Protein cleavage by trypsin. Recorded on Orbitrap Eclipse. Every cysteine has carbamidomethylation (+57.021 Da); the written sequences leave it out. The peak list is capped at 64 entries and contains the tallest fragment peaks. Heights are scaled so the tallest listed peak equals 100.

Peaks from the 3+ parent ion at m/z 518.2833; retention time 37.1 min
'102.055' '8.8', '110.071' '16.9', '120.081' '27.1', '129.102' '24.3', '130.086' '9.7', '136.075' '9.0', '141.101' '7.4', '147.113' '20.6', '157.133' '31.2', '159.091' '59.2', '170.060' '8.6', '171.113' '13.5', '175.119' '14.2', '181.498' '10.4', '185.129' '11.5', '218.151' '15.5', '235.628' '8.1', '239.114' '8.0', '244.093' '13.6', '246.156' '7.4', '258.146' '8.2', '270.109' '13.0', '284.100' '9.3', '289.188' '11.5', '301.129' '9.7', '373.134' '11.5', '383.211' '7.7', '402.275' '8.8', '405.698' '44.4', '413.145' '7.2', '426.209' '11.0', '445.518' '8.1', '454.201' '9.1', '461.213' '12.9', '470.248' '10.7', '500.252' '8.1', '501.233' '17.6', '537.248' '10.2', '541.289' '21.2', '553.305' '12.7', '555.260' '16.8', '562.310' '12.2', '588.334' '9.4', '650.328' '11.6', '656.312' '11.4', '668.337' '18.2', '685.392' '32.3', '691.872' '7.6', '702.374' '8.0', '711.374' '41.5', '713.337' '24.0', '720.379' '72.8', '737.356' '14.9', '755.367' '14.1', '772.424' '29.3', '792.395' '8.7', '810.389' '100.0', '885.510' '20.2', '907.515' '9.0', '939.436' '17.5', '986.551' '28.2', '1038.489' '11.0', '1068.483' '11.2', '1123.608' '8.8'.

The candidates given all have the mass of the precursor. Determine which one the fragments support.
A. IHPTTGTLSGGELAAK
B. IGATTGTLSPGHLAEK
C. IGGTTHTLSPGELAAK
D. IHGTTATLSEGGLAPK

IGGTTHTLSPGELAAK, listed as C.

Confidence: 99%
Peak annotations: imm E 102.055, imm H 110.071, y1-H2O 129.102, y1-NH3 130.086, y1 147.113, b2 171.113, y2 218.151, y3 289.188, y4 402.275, y11-H2O^2 553.305, y11^2 562.310, y6 588.334, b7-H2O 650.328, b7 668.337, y7 685.392, y14^2 691.872, y15-H2O^2 711.374, y15^2 720.379, y8 772.424, y9 885.510, y10 986.551, y11 1123.608